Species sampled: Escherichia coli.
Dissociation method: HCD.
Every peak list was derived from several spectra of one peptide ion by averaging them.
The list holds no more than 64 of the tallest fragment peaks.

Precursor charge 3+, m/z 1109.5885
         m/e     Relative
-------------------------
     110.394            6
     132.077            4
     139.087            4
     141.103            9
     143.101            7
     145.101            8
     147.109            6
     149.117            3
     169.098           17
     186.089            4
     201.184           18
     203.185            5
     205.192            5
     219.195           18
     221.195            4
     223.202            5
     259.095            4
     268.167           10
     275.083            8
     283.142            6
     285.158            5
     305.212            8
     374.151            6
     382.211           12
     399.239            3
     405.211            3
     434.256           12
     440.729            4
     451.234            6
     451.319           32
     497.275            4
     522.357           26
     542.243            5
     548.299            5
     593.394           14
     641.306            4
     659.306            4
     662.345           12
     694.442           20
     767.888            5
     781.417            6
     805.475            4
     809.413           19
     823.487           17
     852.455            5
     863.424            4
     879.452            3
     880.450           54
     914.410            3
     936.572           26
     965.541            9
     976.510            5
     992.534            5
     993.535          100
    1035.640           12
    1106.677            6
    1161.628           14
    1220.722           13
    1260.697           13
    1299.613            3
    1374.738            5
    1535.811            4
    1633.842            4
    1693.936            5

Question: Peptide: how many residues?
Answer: A total of 26 residues.

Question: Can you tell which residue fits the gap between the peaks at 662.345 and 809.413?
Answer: Gap 147.068: phenylalanine (F), residue mass 147.068.

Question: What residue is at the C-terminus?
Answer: Lysine, symbol K.

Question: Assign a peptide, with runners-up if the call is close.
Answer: (+304.21)-ENNFALPAVNC(+57.02)VGTDSINAVLETAAK(+304.21) (confidence 99%)

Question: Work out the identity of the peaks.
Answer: y_1 +K(+304.21) 451.32, y_2 +A 522.36, y_3 +A 593.39, y_4 +T 694.44, y_5 +E 823.49, y_6 +L 936.57, y_7 +V 1035.64, y_8 +A 1106.68, y_9 +N 1220.72, y_14 1693.94, b_1 +(+304.21)-E 434.26, b_2 +N 548.30, b_3 +N 662.35, b_4 +F 809.41, b_5 +A 880.45, b_6 +L 993.54, b_8 +PA 1161.63, b_9 +V 1260.70, b_10 +N 1374.74, b_12 +C(+57.02)V 1633.84, y_5-H2O 805.48, b_5-NH3 863.42, b_6-NH3 976.51, a_4 781.42, a_5 852.46, a_6 965.54, internal-PA-CO 141.10, internal-PA 169.10, internal-NA 186.09, internal-PAV 268.17, internal-NC(+57.02) 275.08, internal-AVN 285.16, internal-VNC(+57.02) 374.15, internal-PAVN 382.21, internal-PAVNC(+57.02) 542.24, internal-PAVNC(+57.02)V 641.31, intact tag 305.21

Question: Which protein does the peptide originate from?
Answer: Fructose-bisphosphate aldolase class 2 (fbaA, P0AB71), residues 27 to 52.

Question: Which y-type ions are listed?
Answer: y1, y2, y3, y4, y5, y6, y7, y8, y9 and y14.